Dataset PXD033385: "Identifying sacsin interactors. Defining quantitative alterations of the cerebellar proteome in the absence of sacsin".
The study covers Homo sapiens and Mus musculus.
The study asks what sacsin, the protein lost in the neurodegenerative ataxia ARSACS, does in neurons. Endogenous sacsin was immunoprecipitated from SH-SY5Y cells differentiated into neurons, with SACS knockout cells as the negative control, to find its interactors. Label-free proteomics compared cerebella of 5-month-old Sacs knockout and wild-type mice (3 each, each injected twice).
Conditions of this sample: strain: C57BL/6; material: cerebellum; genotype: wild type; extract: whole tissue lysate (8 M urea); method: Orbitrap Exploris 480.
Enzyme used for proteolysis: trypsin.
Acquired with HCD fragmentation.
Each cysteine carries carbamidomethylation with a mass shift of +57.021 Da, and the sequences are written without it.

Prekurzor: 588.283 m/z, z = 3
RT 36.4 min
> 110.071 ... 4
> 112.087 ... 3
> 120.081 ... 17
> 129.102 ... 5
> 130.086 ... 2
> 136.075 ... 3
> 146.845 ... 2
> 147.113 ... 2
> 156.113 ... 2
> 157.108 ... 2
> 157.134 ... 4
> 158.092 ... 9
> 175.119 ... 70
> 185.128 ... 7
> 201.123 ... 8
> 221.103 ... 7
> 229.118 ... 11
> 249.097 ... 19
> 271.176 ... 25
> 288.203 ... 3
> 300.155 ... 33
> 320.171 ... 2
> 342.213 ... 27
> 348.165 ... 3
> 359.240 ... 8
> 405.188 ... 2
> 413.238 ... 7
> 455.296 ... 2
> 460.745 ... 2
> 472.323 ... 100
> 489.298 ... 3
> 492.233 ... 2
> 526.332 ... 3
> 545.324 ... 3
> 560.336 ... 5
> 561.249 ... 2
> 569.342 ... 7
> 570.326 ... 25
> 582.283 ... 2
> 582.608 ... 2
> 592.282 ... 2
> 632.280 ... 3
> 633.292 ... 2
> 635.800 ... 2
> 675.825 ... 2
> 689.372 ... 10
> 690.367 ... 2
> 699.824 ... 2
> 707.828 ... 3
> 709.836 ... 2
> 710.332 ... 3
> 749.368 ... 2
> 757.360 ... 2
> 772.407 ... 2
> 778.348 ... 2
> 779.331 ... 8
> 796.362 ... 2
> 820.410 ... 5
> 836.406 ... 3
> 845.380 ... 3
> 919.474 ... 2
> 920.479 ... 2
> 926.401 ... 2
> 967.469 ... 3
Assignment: QHVGSSAEFMEAWRK [99%]
Modifications: none
Molecular formula: C77H115N23O23S
Monoisotopic mass: 1761.8257 Da
Share of listed intensity explained: 20%
Cleavages seen: 8 of 14
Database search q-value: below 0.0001
Order not shown by the fragments: Q1-H2, G4-E8, W13-R14
Fragment annotation: 147.113 y1, 489.298 y3, 560.336 y4, 689.372 y5, 820.410 y6, 967.469 y7, 699.824 y12 2+, 749.368 y13 2+, 796.362 b8, 129.102 y1-H2O, 130.086 y1-NH3, 249.097 b2-NH3, 348.165 b3-NH3, 405.188 b4-NH3, 778.348 b8-H2O, 779.331 b8-NH3, 926.401 b9-NH3, 582.283 precursor-H2O 3+, 582.608 precursor-NH3 3+, 110.071 imm(H), 112.087 imm(R-NH3), 120.081 imm(F)